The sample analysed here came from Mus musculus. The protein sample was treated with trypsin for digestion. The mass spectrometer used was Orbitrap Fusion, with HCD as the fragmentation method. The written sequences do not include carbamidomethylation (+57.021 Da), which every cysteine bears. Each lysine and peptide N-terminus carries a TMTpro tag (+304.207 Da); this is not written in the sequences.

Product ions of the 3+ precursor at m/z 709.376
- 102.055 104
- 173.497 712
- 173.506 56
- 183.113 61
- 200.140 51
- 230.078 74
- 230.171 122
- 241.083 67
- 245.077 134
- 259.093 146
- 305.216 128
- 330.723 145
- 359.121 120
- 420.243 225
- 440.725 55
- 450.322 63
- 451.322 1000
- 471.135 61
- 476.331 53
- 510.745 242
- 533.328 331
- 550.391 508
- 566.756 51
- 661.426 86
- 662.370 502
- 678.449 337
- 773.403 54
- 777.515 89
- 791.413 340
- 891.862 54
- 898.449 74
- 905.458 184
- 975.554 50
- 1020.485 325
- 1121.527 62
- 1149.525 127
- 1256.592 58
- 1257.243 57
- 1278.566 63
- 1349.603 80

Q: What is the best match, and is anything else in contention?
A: DIQ(deam)ENDEEAVQVK (secure, 99%)

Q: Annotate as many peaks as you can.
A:
- 102.055: immonium E
- 230.078: internal ND
- 241.083: internal Q(deam)E-H2O
- 245.077: internal DE
- 259.093: internal Q(deam)E
- 305.216: tag ion
- 359.121: internal END
- 420.243: b1
- 451.322: y1
- 533.328: b2
- 550.391: y2
- 661.426: y3-NH3
- 662.370: b3
- 678.449: y3
- 773.403: b4-H2O
- 777.515: y4
- 791.413: b4
- 905.458: b5
- 1020.485: b6
- 1121.527: a7
- 1149.525: b7
- 1278.566: b8
- 1349.603: b9